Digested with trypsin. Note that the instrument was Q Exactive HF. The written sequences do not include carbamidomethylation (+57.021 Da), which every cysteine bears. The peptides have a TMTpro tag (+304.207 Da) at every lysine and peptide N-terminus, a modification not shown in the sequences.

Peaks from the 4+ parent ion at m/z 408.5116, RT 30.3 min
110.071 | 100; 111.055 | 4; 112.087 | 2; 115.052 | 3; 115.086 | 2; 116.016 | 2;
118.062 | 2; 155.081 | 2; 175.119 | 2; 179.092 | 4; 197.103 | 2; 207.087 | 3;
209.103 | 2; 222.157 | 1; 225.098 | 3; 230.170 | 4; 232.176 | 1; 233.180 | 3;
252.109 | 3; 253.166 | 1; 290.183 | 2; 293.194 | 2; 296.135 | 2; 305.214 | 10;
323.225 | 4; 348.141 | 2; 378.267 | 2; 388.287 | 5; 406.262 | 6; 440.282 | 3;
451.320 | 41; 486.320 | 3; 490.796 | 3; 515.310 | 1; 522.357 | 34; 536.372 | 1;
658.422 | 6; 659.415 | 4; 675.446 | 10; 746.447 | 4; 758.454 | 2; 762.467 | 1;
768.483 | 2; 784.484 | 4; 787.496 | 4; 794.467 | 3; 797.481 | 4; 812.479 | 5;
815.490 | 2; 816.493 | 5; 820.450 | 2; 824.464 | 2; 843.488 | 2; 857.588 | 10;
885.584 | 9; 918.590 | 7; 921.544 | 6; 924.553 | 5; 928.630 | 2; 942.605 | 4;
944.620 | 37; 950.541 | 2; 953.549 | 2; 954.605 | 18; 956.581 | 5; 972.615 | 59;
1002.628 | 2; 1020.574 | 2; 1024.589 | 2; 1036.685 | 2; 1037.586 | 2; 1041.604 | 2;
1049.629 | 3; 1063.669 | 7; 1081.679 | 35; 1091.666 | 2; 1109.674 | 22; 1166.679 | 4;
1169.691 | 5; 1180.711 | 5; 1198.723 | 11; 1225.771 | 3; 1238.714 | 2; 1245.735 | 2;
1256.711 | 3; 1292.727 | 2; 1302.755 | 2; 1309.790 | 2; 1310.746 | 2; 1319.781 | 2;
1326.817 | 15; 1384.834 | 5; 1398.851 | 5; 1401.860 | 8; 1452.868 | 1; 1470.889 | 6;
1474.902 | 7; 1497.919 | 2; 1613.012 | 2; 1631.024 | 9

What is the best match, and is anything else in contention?
TLRPLSHAK
How sure: 99%

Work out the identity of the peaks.
110.071 = H immonium | 972.615 = b6+ | 451.320 = y1+ | 944.620 = a6+ | 1081.679 = a7+ | 522.357 = y2+ | 1109.674 = b7+ | 954.605 = b6-H2O+ | 857.588 = a5+ | 675.446 = b3+ | 305.214 = intact tag | 1631.024 = parent+ | 885.584 = b5+ | 406.262 = b1+ | 658.422 = b3-NH3+ | 956.581 = y6+ | 1180.711 = b8+ | 659.415 = y3+ | 746.447 = y4+ | 225.098 = internal SH | 1225.771 = y8+ | 207.087 = internal SH-H2O | 378.267 = a1+ | 1091.666 = b7-H2O+ | 197.103 = internal SH-CO | 112.087 = R-NH3 immonium | 296.135 = internal SHA | 209.103 = internal HA | 253.166 = y2-NH3++

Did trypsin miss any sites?
Zero.

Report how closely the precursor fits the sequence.
Taking 408.5117 as the calculated m/z, the error equals -0.2 ppm.